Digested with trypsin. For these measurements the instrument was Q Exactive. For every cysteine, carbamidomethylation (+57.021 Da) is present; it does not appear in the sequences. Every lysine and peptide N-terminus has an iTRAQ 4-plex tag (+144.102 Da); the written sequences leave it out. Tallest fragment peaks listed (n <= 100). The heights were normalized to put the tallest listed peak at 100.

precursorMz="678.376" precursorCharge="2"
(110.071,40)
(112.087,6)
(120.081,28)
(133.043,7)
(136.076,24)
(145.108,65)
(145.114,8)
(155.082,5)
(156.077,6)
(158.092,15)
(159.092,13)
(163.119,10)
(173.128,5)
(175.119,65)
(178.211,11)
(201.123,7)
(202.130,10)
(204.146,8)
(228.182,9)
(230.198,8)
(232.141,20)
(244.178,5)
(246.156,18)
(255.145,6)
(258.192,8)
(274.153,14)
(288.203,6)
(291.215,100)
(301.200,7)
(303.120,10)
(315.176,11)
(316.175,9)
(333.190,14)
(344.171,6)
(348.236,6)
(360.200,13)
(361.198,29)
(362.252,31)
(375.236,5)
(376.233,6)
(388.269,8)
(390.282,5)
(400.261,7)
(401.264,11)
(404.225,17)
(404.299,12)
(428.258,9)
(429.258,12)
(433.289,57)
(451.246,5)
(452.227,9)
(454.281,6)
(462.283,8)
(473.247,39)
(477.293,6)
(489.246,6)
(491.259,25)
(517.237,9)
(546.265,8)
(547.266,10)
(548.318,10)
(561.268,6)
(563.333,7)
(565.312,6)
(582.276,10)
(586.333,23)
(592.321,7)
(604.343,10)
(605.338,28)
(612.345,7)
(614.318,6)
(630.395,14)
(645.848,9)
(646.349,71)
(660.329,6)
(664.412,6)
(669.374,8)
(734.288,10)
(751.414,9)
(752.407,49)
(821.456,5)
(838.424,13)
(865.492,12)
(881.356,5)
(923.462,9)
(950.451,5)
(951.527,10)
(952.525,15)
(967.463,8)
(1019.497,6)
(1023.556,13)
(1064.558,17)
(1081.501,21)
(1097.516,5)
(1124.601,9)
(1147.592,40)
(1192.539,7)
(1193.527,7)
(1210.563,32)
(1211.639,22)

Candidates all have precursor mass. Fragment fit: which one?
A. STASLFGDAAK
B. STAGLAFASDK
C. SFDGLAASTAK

A, i.e. STASLFGDAAK. Compare the matched b and y ions: 17 for A, 7 for B and 4 for C.

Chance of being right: 99%
Marked peaks: y1 at 291.215 | tag ion at 145.108 | y3 at 433.289 | y6 at 752.407 | b4-H2O at 473.247 | y2 at 362.252 | imm F at 120.081 | y5 at 605.338 | b4 at 491.259 | b5-H2O at 586.333 | b1 at 232.141 | b3 at 404.225 | y8 at 952.525 | b2 at 333.190 | y9 at 1023.556 | y7 at 865.492 | b2-H2O at 315.176 | b5 at 604.343 | y4 at 548.318 | b8 at 923.462 | b6 at 751.414 | y10 at 1124.601 | prec-H2O^2 at 669.374 | a1 at 204.146 | a3 at 376.233